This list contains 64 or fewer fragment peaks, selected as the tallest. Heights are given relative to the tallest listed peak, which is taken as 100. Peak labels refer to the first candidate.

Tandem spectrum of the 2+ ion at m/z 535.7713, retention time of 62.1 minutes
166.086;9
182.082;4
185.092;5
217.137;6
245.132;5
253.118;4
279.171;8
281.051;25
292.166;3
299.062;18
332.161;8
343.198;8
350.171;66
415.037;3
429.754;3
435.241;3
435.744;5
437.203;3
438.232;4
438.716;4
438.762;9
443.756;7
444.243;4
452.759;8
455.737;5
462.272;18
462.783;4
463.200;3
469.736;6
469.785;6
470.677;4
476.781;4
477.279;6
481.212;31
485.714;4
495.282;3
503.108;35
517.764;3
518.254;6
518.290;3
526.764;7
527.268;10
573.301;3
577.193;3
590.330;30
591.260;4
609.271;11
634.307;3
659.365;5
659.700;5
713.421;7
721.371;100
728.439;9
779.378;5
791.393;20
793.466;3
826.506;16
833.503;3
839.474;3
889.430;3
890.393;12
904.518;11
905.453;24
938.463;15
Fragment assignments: 166.086: y1 +F, 253.118: y2 +S, 350.171: y3 +P, 481.212: y4 +M, 609.271: y5 +Q, 779.378: y7 +GI, 292.166: b2 +KY, 462.272: b4 +GI, 590.330: b5 +Q, 721.371: b6 +M, 905.453: b8 +PS, 463.200: y4-H2O, 591.260: y5-H2O, 332.161: b3-NH3, 573.301: b5-NH3, 526.764: prec-H2O++, 185.092: PS internal
Interpretation: KYGIQMPSF
Match confidence: confident, 99%
Calculated monoisotopic mass: 1069.5267 Da
Precursor error: +1.3 ppm
Explained intensity: 49%
Source protein: Ras GTPase-activating-like protein IQGAP2 (IQGAP2, Q13576)
Residues: 188-196
Species: Homo sapiens
Measured neutral mass: 1069.528 Da
Residues whose order the peaks leave open: K1-Y2, G3-I4

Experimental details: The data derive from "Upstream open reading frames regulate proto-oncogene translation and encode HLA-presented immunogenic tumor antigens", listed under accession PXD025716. Taxonomy: Homo sapiens. The spectra come from peptides that were not subjected to protease digestion. Frag. method: CID.